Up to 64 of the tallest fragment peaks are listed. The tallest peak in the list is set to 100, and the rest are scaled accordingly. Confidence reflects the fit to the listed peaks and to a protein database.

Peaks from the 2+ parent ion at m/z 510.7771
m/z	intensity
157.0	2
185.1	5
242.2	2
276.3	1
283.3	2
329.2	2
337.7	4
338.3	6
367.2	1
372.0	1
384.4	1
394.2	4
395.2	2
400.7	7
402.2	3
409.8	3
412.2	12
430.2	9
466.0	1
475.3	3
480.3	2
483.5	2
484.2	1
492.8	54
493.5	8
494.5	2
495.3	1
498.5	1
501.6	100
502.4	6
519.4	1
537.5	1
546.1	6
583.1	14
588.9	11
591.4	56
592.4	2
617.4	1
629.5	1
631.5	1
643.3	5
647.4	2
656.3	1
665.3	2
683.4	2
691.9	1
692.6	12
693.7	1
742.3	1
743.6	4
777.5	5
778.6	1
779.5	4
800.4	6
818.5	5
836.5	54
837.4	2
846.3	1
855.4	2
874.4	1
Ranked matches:
1) ALGSTPGVYR (near certain)
Modified residues: none
Formula: C45H73N13O14
Calculated mass: 1019.5400 Da
Mass error: -0.3 ppm
Explained intensity: 60%
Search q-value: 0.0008
Precursor neutral mass: 1019.540 Da
Residues whose order the peaks leave open: P6-V8, Y9-R10
Ions assigned:
- parent-H2O^2+, 501.6
- y(5), 591.4
- y(8), 836.5
- y(6), 692.6
- b(5)-H2O, 412.2
- b(5), 430.2
- y(2), 338.3
- b(2), 185.1
- y(7), 779.5
- a(5), 402.2
- y(9)^2+, 475.3
- b(4), 329.2
- b(3), 242.2
- b(8)-H2O, 665.3
- y(8) iso1, 837.4
- y(5) iso1, 592.4
- y(6) iso1, 693.7

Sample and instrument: The sample material stems from Oryza sativa. Sample conditions: material: undifferentiated cultured cells; extract: tryptic digest. Peptides were generated by digestion with trypsin. Acquisition was done on LTQ Orbitrap. MS2 resolution: low (0.5 m/z tolerance).